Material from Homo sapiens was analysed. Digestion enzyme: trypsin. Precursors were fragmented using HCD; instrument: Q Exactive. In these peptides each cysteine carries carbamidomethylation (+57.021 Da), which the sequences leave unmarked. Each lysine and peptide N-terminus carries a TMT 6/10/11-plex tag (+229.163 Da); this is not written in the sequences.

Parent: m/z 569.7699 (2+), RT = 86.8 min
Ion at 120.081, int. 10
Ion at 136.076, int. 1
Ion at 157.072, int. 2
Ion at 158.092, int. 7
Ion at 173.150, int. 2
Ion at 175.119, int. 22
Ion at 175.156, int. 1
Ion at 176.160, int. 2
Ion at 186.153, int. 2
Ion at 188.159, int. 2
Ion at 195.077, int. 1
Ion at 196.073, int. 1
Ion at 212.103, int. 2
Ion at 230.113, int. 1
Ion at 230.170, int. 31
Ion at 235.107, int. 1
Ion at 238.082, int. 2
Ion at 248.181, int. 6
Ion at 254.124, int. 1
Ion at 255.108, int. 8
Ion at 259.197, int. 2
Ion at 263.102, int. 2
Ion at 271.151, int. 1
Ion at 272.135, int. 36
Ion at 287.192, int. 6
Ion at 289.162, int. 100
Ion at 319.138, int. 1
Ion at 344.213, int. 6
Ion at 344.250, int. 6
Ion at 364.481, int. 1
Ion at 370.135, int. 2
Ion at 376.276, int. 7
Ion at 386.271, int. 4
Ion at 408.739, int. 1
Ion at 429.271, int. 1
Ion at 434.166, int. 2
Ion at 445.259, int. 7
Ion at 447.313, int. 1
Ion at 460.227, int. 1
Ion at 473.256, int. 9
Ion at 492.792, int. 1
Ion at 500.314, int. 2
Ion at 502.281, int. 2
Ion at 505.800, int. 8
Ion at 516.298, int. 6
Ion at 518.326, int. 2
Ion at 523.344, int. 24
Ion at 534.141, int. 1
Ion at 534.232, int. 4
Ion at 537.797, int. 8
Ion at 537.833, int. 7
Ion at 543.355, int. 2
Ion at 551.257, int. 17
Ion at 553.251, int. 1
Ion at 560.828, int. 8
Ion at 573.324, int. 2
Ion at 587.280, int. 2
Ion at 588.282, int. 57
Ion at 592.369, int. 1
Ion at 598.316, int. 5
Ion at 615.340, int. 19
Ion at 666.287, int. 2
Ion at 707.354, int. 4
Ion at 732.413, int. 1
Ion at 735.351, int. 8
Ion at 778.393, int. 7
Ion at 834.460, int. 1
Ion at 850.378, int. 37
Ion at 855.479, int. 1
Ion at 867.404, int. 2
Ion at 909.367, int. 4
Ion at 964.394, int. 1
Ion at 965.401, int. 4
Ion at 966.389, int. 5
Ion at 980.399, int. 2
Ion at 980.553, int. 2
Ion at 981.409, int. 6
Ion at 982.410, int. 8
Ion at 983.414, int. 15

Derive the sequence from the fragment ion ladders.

Precursor neutral mass is 1137.525 Da (m/z 569.7699, charge state 2+).

y ions, from the C-terminus, starting at water plus a proton (19.018):
y1 175.119: +156.101 = R
y2 289.162: +114.043 = N
y4 551.257: +262.095 = a mass that would fit D + F, or M + M
y5 666.287: +115.030 = D
Beyond the last y ion, up to the whole peptide (MH+): 472.25 = a mass that would fit D + Q, or E + N, or G + W, after taking off the terminal +229.16

From a start of one proton (1.007), the b ions read from the N-terminal end:
b1 287.192: +286.185 = G with the terminal +229.16
b2 344.213: +57.021 = G
b3 473.256: +129.043 = E
b4 588.282: +115.026 = D
b5 735.351: +147.069 = F
b6 850.378: +115.027 = D
The last b ion falls 270.14 short of MH+ minus water, which corresponds to a mass that would fit N + R

Assigned peptide GGEDFDNR, theoretical mass 1137.525 Da.

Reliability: near certain, 99%
Peak annotations: 120.081 immonium F; 158.092 y1-NH3; 175.119 y1; 230.170 tag ion; 235.107 int. DF-CO; 259.197 a1; 263.102 int. DF; 271.151 y2-H2O; 272.135 y2-NH3; 287.192 b1; 289.162 y2; 344.213 b2; 445.259 a3; 473.256 b3; 534.232 y4-NH3; 551.257 y4; 588.282 b4; 666.287 y5; 707.354 a5; 735.351 b5; 850.378 b6